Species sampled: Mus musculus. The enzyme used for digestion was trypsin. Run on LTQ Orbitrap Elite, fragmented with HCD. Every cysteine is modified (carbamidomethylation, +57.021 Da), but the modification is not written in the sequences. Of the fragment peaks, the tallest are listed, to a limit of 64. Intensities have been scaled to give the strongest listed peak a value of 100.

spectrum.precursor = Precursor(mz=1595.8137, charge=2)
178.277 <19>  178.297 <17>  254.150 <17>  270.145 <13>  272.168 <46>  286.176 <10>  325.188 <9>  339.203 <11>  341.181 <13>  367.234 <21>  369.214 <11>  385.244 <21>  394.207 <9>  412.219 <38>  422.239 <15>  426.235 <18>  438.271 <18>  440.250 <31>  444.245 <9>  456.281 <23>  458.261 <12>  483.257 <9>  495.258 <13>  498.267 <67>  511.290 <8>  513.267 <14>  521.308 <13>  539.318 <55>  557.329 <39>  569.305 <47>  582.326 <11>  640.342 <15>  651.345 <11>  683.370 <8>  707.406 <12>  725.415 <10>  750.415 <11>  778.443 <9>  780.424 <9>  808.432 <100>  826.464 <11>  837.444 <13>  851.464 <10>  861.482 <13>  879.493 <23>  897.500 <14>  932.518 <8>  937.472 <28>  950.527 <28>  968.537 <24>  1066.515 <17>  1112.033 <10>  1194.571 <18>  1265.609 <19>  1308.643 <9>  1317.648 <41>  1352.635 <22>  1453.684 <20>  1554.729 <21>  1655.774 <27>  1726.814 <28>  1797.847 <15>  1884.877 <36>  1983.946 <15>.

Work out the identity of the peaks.
- 272.168: y2+
- 498.267: y4+
- 569.305: y5+
- 640.342: y6+
- 808.432: y8+
- 937.472: y9+
- 1066.515: y10+
- 1194.571: y11+
- 1265.609: y12+
- 1352.635: y13+
- 1453.684: y14+
- 1554.729: y15+
- 1655.774: y16+
- 1726.814: y17+
- 1797.847: y18+
- 1884.877: y19+
- 1983.946: y20+
- 1112.033: y23++
- 1317.648: y28++
- 385.244: b4+
- 456.281: b5+
- 557.329: b6+
- 725.415: b8+
- 826.464: b9+
- 897.500: b10+
- 968.537: b11+
- 1308.643: y28-H2O++
- 254.150: b3-H2O+
- 367.234: b4-H2O+
- 438.271: b5-H2O+
- 539.318: b6-H2O+
- 707.406: b8-H2O+
- 879.493: b10-H2O+
- 950.527: b11-H2O+
- 270.145: ATP internal
- 286.176: TIA internal
- 339.203: PAAV internal
- 341.181: ATPA internal
- 412.219: PATAA internal
- 426.235: PAAVS internal

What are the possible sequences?
AVTIATPATAAPAAVSAATTTSAQEEPAAAPEPR - 99%

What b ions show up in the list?
b4, b5, b6, b8, b9, b10 and b11.

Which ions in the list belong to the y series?
y2, y4, y5, y6, y8, y9, y10, y11, y12, y13, y14, y15, y16, y17, y18, y19, y20, y23 and y28.

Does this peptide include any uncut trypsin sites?
No site was missed.

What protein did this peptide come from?
Serine/arginine repetitive matrix protein 1 (Srrm1, Q52KI8), residues 877 to 910.